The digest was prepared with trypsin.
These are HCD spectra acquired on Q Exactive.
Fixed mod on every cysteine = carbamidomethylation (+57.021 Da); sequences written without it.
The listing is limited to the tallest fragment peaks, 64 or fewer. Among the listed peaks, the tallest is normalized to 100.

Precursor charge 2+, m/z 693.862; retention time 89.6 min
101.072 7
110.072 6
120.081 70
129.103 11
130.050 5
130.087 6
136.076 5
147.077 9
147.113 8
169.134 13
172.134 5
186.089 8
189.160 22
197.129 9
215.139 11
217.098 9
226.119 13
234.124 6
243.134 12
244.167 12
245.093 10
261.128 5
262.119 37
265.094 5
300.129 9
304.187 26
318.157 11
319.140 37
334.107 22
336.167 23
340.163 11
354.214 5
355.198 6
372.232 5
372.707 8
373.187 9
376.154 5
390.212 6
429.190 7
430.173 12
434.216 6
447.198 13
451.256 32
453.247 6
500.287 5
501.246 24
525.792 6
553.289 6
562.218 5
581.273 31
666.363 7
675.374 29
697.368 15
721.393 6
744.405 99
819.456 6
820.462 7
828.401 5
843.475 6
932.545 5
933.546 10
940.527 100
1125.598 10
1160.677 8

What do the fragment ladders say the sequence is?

The precursor at m/z 693.862 with charge 2+ has a neutral mass of 1385.709 Da.

y ladder (C-terminus first), start = water + proton (19.018):
y1 147.113: +128.095 = K
y2 244.167: +97.054 = P
y4 500.287: +256.120 = tentatively Q + Q
y6 744.405: +244.118 = a gap that could be F + P, or L/I + M
y7 843.475: +99.070 = V
y8 940.527: +97.052 = P
y10 1125.598: +185.071 = a gap that could be A + N, or G + Q
From the last y ion to the intact peptide (MH+): 261.12 = a gap that could be F + N

The b ladder begins at 1.007 (a proton) and is read from the N-terminus:
b2 262.119: +261.112 = a gap that could be F + N
b3 319.140: +57.021 = G
b4 447.198: +128.058 = Q

Result: <261.112>GQPV<244.118><256.120>PK, incomplete where a mass is shown.

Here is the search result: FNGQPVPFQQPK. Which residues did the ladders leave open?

FN accounts for the 261.112 gap (calc. 261.111).
PF accounts for the 244.118 gap (calc. 244.121).
QQ accounts for the 256.120 gap (calc. 256.117).
Calculated mass 1385.709 Da; observed 1385.709 Da.

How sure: 99%
Peak labels:
- immonium Q, 101.072
- immonium F, 120.081
- y(1)-H2O, 129.103
- y(1)-NH3, 130.087
- y(1), 147.113
- int. PV-CO, 169.134
- int. GQ, 186.089
- int. PV, 197.129
- int. QP, 226.119
- a(2), 234.124
- y(2), 244.167
- b(2)-NH3, 245.093
- b(2), 262.119
- int. NGQ, 300.129
- b(3), 319.140
- y(3)-H2O, 354.214
- y(3)-NH3, 355.198
- y(6)^2, 372.707
- int. PFQ, 373.187
- b(4)-H2O, 429.190
- b(4)-NH3, 430.173
- b(4), 447.198
- y(4), 500.287
- int. PFQQ, 501.246
- int. PVPFQQ, 697.368
- y(6), 744.405
- y(7), 843.475
- y(8), 940.527
- y(10), 1125.598